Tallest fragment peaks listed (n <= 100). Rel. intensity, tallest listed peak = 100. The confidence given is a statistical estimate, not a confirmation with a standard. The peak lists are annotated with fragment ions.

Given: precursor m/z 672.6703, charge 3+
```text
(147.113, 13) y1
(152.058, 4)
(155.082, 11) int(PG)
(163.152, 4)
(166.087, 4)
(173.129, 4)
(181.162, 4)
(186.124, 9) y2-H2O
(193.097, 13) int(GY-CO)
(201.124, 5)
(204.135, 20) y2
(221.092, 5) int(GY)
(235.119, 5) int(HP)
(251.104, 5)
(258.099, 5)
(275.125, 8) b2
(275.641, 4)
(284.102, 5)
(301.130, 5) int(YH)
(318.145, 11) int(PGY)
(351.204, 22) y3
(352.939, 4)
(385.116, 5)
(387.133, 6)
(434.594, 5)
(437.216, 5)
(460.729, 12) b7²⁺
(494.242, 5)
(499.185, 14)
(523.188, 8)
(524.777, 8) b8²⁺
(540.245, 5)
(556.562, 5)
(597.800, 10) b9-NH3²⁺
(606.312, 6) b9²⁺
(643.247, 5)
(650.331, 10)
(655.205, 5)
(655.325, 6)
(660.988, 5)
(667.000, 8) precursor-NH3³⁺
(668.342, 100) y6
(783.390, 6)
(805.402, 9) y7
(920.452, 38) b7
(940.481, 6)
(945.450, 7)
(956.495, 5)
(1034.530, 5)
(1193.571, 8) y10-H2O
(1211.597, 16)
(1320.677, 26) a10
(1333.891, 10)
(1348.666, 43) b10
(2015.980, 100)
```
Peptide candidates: {"HHRINFDKYHPGYFGK": "very high"}
Monoisotopic mass: 2014.9914 Da; Matched intensity: 57%; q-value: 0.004; Neutral mass: 2014.989 Da; Order not fixed by the main ion series: R3-D7, P11-Y13

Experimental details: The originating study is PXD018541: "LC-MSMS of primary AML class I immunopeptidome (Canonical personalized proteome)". The sample was prepared from Homo sapiens. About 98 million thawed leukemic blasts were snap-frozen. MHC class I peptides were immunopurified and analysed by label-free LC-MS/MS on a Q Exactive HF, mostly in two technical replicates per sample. Sample conditions: material: leukemic blasts; clinical group: acute myeloid leukemia; extract: MHC class I peptides. No enzymatic digestion preceded the measurement of these peptides. The instrument used was Q Exactive HF.